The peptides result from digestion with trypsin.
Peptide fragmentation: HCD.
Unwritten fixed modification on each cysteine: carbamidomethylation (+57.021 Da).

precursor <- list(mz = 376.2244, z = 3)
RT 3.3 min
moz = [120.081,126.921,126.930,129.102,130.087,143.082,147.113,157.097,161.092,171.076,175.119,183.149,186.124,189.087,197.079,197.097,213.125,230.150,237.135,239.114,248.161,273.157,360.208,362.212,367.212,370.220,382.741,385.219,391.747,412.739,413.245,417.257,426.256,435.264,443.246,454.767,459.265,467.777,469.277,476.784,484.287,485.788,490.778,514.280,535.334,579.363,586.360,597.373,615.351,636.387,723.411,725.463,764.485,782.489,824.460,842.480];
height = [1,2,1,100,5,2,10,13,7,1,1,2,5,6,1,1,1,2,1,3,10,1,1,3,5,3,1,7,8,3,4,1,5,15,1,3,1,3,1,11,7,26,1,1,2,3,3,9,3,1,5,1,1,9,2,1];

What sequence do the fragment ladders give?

The precursor ion at m/z 376.2244 carries charge 3+, so its neutral mass is 1125.651 Da.

The y ladder begins at 19.018 (water plus a proton) and is read from the C-terminus:
y1 147.113: +128.095 = K
y2 248.161: +101.048 = T
y3 385.219: +137.058 = H
y4 484.287: +99.068 = V
y5 597.373: +113.086 = L/I
y6 725.463: +128.090 = K
y7 782.489: +57.026 = G
Gap from the last y ion to MH+: 344.17 = an unassigned stretch

Result: [344.17 Da]GKLVHTK, incomplete where a mass is shown. L stands for leucine or isoleucine, which have the same mass.

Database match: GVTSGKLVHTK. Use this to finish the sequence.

Gap 344.17 -> GVTS (344.170)
Peptide mass: 1125.651 Da (calculated).

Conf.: 0.99
Assigned peaks: 129.10 a2 | 485.79 y9^2 | 435.26 y8^2 | 157.10 b2 | 476.78 y9-H2O^2 | 248.16 y2 | 147.11 y1 | 597.37 y5 | 782.49 y7 | 391.75 y7^2 | 385.22 y3 | 161.09 int(TS-CO) | 484.29 y4 | 189.09 int(TS) | 130.09 y1-NH3 | 186.12 int(GK) | 426.26 y8-H2O^2 | 367.21 y3-H2O | 239.11 int(HT) | 370.22 prec-H2O^3 | 579.36 y5-H2O | 230.15 a3 | 725.46 y6 | 382.74 y7-H2O^2 | 490.78 b10^2 | 171.08 int(TS-H2O) | 764.49 y7-H2O | 273.16 int(SGK) | 237.14 int(VH)